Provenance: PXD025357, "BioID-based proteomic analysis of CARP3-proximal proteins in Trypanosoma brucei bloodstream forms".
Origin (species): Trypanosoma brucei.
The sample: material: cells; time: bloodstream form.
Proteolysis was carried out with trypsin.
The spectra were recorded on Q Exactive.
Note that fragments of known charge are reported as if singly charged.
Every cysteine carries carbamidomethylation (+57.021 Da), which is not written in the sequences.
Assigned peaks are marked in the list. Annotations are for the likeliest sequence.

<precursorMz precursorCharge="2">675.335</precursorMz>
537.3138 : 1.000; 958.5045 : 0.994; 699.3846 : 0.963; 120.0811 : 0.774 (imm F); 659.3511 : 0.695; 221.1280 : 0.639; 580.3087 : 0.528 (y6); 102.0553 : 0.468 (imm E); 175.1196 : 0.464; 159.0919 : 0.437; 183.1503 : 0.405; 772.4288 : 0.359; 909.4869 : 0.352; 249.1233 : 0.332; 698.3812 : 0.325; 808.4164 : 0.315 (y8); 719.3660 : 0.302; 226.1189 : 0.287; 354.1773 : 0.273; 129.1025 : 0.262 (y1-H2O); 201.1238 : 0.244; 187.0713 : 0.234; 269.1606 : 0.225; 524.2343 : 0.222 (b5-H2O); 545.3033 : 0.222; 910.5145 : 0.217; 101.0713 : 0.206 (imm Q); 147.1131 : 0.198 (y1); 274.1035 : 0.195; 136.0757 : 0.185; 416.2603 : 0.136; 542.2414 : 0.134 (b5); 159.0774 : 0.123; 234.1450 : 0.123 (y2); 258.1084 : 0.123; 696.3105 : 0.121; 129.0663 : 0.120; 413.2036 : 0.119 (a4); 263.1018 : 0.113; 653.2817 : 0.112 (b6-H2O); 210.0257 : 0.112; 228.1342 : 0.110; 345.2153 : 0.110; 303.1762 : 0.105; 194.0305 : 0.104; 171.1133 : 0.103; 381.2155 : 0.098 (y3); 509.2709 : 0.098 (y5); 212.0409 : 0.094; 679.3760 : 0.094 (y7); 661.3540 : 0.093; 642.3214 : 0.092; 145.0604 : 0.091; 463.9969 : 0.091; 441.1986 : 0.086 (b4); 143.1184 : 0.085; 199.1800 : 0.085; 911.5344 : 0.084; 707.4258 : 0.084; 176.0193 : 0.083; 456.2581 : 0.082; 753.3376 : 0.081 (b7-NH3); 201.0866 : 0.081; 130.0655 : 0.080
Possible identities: {"(pyro)-QSELTEVAGAFSK": "secure"}
Modified residues: cyclisation to pyroglutamate on the N-terminus
Molecular formula: C59H92N14O22
Calculated mass: 1348.6511 Da
Share of listed intensity explained: 25%
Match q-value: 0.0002
From protein: Syntaxin binding protein 1, putative (Tb09.160.0780, Q38FW1)
Position in protein: 446-458
Observed mass: 1348.655 Da
Order taken from the database: Q1-L4, G9-A10